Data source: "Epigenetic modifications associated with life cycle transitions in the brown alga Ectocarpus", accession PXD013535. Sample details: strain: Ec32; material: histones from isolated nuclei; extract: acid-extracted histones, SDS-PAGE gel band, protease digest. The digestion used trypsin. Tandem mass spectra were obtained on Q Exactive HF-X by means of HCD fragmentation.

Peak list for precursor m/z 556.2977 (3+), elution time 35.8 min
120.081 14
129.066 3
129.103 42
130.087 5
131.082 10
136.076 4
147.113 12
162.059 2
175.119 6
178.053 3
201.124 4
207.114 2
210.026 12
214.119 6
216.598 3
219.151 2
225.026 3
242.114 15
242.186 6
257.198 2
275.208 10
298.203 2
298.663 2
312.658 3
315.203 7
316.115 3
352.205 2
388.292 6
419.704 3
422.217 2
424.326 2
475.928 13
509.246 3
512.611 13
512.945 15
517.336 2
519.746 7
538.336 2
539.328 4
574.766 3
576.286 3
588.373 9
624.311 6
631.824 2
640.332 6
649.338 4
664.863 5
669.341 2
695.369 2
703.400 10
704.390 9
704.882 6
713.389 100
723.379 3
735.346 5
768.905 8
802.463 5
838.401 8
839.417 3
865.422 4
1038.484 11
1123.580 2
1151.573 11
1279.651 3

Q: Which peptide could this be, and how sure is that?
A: [+42.0106]-AQPGRSPEVDAELKK (confidence 0.99)

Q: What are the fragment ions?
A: 147.113 [y1]; 275.208 [y2]; 388.292 [y3]; 517.336 [y4]; 588.373 [y5]; 703.400 [y6]; 352.205 [y6++]; 802.463 [y7]; 664.863 [y12++]; 713.389 [y13++]; 475.928 [y13+++]; 242.114 [b2]; 865.422 [b8]; 129.103 [y1-H2O]; 130.087 [y1-NH3]; 257.198 [y2-H2O]; 704.390 [y13-H2O++]; 704.882 [y13-NH3++]; 768.905 [y14-NH3++]; 214.119 [a2]; 242.186 [int. LK]; 316.115 [int. DAE]; 624.311 [int. PGRSPE]